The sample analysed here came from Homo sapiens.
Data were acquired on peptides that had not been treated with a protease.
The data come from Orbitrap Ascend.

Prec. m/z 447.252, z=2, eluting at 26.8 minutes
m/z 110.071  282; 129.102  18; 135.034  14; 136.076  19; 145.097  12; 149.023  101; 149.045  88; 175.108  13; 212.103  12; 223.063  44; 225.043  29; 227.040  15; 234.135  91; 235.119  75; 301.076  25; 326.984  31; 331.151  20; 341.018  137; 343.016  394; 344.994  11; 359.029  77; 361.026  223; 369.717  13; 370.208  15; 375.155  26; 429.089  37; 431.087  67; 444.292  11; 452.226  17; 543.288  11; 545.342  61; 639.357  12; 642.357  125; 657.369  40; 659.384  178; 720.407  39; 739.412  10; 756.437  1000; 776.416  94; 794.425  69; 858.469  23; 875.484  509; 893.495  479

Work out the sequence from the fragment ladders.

In neutral form, the 2+ precursor at m/z 447.252 has a mass of 892.489 Da.

y ladder from the C-terminus, baseline water + proton = 19.018:
y 175.108: +156.090 = maybe R, or G + V; order not shown
y 444.292: +269.184 = maybe L/I + R; order not shown
y 545.342: +101.050 = T
y 659.384: +114.042 = N
y 756.437: +97.053 = P
Last y ion to whole peptide (MH+): 137.06 = H

Series: b; read from: N-terminus; start: a proton (1.007):
b2 235.119: +234.112 = maybe A + Y, or F + S, or H + P; order not shown
b 776.416: +541.297 = residues not identified by this step
Last b -> MH+ - H2O (whole peptide): 99.07 = V

b 776.416 plus y 175.108 differs from the neutral mass plus two protons by 57.02 = G

These singly charged ions give only part of the sequence: HPNT(269.184 Da)GV.

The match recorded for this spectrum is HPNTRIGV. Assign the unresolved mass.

The gap of 269.184 is RI, calculated 269.185.
Whole peptide: calculated 892.488 Da, measured 892.489.

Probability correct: 0.99
Explained peaks: 175.108 is y2, 444.292 is y4, 545.342 is y5, 659.384 is y6, 756.437 is y7, 235.119 is b2, 776.416 is b7, 642.357 is y6-NH3, 739.412 is y7-NH3, 369.717 is y7-H2O++, 370.208 is y7-NH3++, 331.151 is b3-H2O, 893.495 is precursor, 212.103 is int PN, 639.357 is int PNTRIG, 110.071 is immonium H